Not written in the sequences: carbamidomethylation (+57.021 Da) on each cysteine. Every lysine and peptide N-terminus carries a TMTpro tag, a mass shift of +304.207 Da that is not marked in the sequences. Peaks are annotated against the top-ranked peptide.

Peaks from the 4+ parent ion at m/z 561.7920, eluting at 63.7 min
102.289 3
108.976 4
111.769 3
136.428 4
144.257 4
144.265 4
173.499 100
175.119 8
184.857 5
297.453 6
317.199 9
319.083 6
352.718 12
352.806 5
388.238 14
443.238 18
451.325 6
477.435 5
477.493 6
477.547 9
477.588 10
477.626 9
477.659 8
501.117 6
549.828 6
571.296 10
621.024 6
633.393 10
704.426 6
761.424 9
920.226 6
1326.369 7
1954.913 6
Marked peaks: 443.238: y5; 633.393: b4; 571.296: y7; 175.119: y1; 704.426: b5
Proposed sequence: GTVAAAASGAAGGGGGGAGAGAPGGGR (low, 60%)

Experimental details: The material is from Mus musculus. Proteolytic enzyme: trypsin. Acquisition: HCD on Orbitrap Fusion.